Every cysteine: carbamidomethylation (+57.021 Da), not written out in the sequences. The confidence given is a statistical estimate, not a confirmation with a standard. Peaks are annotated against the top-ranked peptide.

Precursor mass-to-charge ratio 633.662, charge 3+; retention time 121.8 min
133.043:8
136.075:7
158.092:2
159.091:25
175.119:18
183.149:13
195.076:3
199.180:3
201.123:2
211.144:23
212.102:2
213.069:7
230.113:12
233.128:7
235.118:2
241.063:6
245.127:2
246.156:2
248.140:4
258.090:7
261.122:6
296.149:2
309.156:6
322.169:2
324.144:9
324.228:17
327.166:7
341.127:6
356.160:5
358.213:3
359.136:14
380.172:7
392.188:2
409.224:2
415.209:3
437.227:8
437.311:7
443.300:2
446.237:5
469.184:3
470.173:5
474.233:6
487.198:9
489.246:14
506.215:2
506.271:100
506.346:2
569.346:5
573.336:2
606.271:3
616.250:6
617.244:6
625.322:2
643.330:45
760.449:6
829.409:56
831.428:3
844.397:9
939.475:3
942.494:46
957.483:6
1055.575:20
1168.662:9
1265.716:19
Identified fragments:
175.119: y1 +R
246.156: y2 +A
506.271: y4 +PY
643.330: y5 +H
322.169: y5 2+
829.409: y6 +W
415.209: y6 2+
942.494: y7 +L
1055.575: y8 +I
1168.662: y9 +L
1265.716: y10 +P
258.090: b2 +CP
359.136: b3 +T
487.198: b4 +Q
844.397: b7 +FPL
957.483: b8 +I
158.092: y1-NH3
392.188: y3-NH3
489.246: y4-NH3
245.127: y4-NH3 2+
341.127: b3-H2O
469.184: b4-H2O
470.173: b4-NH3
616.250: b5-H2O
617.244: b5-NH3
939.475: b8-H2O
133.043: a1
183.149: int(PL-CO)
211.144: int(PL)
212.102: int(TQ-H2O)
230.113: int(TQ)
233.128: int(PY-CO)
235.118: int(HP)
261.122: int(PY)
296.149: int(WH-CO)
309.156: int(PTQ-H2O)
324.144: int(WH)
324.228: int(PLI)
327.166: int(PTQ)
358.213: int(FPL)
437.227: int(LWH)
437.311: int(PLIL)
474.233: int(PTQF)
760.449: int(PLILWH)
136.075: immonium Y
159.091: immonium W
Shortlist:
- CPTQFPLILWHPYAR (99%)
PTMs: only the fixed ones; Elemental formula: C91H131N23O20S; Calculated monoisotopic mass: 1897.9661 Da; Explained intensity: 90%; Backbone bonds with an ion: 12 of 14; From protein: Protein Niban 2 (NIBAN2, Q96TA1); Observed mass: 1897.964 Da; Order not fixed by the main ion series: C1-P2, P12-Y13

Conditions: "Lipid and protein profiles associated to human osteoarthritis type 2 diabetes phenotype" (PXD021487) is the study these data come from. Source organism: Homo sapiens. The proteins had been digested by trypsin. Instrument used: Q Exactive. Fragmentation used: HCD.